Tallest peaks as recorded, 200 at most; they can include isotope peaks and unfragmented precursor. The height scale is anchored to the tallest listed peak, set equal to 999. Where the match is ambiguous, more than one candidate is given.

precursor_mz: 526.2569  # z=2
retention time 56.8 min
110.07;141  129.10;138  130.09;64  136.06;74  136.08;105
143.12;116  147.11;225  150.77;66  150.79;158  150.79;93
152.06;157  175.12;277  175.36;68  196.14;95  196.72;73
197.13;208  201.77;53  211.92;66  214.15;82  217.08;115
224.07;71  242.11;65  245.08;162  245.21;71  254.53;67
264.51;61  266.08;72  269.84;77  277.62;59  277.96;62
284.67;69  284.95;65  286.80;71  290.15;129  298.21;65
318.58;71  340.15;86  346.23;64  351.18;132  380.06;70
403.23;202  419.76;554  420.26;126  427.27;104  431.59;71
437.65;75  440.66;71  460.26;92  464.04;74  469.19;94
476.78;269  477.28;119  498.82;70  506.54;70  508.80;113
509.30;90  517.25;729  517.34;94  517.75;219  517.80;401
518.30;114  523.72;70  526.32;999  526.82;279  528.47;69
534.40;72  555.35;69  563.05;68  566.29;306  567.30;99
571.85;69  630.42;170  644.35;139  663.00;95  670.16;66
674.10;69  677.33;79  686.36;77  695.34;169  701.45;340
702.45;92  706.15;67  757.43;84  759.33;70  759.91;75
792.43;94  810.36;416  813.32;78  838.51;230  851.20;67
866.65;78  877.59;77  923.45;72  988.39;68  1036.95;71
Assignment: QLDEYLDR
Match confidence: 99%
Other possibilities: none found
PTMs: none
Molecular formula: C45H70N12O17
Precursor error: +1.0 ppm
Matched intensity: 24%
Cleavages seen: 7 of 7
Source protein: Alanine--tRNA ligase (CHLRE_08g368900v5, A0A2K3DH31)
Species: Chlamydomonas reinhardtii
Measured neutral mass: 1050.499 Da
Residues whose order the peaks leave open: none
Interpreted peaks: 517.25 [p-18^2]; 810.36 [y6]; 566.29 [y4]; 175.12 [y1]; 517.75 [p-18^2 13C]; 403.23 [y3]; 695.34 [y5]; 290.15 [y2]; 136.08 [imm Y]; 567.30 [y4 13C]; 469.19 [b4-17]; 340.15 [b3-17]; 214.15 [a2]; 677.33 [y5-18]; 923.45 [y7]
Likely co-fragmented peptide: VNHALSLGLK/2 at m/z 526.32, with 147.11 [y1]; 351.18 [b3]; 517.34 [y5]; 630.42 [y6]; 701.45 [y7]; 792.43 [b8]; 838.51 [y8]

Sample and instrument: Sampled organism(s): Chlamydomonas reinhardtii. Sample details: material: soluble secretome of mating gametes; extract: SDS-PAGE gel slice, tryptic digest. The digestion used trypsin. The peptides were measured on Orbitrap Fusion.